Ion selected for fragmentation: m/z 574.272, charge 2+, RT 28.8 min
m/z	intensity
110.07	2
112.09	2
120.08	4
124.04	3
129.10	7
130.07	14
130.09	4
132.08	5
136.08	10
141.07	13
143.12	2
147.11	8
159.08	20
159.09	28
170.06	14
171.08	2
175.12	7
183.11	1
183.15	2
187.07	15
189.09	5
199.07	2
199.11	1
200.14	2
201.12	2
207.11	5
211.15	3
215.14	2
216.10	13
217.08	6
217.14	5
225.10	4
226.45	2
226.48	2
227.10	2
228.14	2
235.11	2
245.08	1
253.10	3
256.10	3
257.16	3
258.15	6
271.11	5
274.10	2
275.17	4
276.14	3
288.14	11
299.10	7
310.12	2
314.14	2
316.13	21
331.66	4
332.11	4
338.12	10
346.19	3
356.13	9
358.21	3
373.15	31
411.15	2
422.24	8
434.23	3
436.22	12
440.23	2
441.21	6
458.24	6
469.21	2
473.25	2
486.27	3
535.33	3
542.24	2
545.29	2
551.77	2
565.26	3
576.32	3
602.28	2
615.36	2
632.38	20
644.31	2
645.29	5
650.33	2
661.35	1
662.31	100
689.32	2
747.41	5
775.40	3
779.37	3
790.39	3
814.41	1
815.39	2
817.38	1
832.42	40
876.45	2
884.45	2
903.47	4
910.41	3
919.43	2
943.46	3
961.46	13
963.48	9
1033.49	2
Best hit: WEGIPESSSR (prob. 99%)
Chemical formula: C49H74N14O18 | Theoretical neutral mass: 1146.5306 Da | Matched intensity: 52% | Bond coverage: 7 of 9 | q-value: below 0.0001 | Measured neutral mass: 1146.529 Da | Residues whose order the peaks leave open: none
Fragment matches: 112.09 imm. R-NH3, 159.08 internal-EG-CO, 159.09 imm. W, 175.12 y1, 183.15 internal-IP-CO, 187.07 internal-EG, 189.09 internal-ES-CO, 199.07 internal-ES-H2O, 199.11 internal-PE-CO, 211.15 internal-IP, 217.08 internal-ES, 227.10 internal-PE, 288.14 a2, 314.14 internal-PES, 316.13 b2, 331.66 y6++, 373.15 b3, 436.22 y4, 565.26 y5, 644.31 y6-H2O, 662.31 y6, 775.40 y7, 814.41 y8-H2O, 815.39 y8-NH3, 832.42 y8, 961.46 y9

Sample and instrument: Cleavage enzyme: trypsin. Frag. method: HCD.